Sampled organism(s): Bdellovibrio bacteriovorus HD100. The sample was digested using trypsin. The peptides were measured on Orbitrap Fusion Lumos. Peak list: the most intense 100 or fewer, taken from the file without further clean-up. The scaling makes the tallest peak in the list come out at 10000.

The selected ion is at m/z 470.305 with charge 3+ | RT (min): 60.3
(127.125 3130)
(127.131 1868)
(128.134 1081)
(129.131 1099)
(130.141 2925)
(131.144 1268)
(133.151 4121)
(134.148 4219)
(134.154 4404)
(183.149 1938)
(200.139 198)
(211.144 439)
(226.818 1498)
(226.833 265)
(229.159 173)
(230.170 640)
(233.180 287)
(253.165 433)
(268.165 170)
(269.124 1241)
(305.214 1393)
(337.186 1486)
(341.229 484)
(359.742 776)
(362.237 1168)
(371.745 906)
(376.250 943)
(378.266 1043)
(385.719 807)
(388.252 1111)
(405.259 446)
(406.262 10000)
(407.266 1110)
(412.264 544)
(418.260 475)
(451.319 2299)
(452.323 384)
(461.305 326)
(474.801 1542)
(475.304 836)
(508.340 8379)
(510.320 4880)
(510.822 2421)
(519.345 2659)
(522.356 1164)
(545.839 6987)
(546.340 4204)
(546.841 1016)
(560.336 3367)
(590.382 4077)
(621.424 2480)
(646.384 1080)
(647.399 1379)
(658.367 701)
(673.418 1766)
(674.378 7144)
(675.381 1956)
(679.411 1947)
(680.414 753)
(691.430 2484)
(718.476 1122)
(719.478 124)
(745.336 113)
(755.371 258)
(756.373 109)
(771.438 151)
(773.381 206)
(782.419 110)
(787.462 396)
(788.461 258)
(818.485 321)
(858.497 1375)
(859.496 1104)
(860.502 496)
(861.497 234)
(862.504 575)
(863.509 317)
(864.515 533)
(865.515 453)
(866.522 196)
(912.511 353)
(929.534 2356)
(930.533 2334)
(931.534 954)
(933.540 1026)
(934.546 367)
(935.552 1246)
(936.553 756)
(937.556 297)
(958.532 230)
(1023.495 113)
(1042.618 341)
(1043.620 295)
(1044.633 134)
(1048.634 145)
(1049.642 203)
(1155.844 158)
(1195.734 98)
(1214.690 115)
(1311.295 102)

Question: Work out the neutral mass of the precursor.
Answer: A neutral mass of 1407.893 Da follows from (m/z − 1.00728) × 3.

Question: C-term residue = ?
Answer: Lysine [K].

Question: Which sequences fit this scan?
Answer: (+304.21)-TLATPIGK(+304.21) - 0.99

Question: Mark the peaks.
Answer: 451.32: y(1); 508.34: y(2); 621.42: y(3); 718.48: y(4); 359.74: y(4)^2; 406.26: b(1); 519.35: b(2); 590.38: b(3); 691.43: b(4); 673.42: b(4)-H2O; 378.27: a(1); 268.17: int. PIG; 305.21: intact tag; 127.13: reporter; 127.13: reporter; 128.13: reporter; 129.13: reporter; 130.14: reporter; 131.14: reporter; 133.15: reporter; 134.15: reporter; 134.15: reporter; 407.27: b(1) M+1; 452.32: y(1) M+1; 719.48: y(4) M+1
Likely also present: (+304.21)-TPGNIAAIRPMK(+304.21)/4 at m/z 470.04, with 560.34: b(3); 674.38: b(4); 679.41: y(3); 787.46: b(5); 858.50: b(6); 929.53: b(7); 1042.62: b(8)